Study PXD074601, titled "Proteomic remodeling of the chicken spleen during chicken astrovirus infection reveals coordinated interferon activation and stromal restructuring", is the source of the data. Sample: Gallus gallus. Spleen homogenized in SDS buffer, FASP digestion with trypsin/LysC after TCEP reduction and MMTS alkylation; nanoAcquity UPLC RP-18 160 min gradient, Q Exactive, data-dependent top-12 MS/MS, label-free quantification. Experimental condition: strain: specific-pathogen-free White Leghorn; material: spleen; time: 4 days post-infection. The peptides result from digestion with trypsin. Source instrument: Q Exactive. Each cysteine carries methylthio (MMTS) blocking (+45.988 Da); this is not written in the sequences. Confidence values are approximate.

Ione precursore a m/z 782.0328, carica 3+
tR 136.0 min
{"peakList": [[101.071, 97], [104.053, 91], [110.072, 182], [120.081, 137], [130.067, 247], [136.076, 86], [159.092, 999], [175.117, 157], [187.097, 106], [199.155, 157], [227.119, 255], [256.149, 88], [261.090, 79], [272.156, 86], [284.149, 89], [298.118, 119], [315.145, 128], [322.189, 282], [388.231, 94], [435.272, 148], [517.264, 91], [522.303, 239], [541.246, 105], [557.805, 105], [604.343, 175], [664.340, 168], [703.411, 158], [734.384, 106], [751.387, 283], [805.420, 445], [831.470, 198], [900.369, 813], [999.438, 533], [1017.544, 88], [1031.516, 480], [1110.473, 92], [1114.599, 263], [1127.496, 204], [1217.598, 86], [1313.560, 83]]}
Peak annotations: 159.092 -> imm W, 900.369 -> y7, 999.438 -> y8, 1031.516 -> b10, 805.420 -> b8, 322.189 -> b3, 522.303 -> b5, 1127.496 -> y9, 110.072 -> imm H, 664.340 -> y5, 175.117 -> y1, 435.272 -> b4, 120.081 -> imm F, 315.145 -> int(WQ), 734.384 -> b7, 101.071 -> imm Q, 388.231 -> y3, 1110.473 -> y9-NH3, 1217.598 -> b11
Candidate peptides:
  ALHISPDAPEWQVCSFEVNR, secure, 99%
Molecular formula: C103H154N28O31S2; Explained intensity: 65%; Backbone bonds with an ion: 12 of 19; Observed mass: 2343.077 Da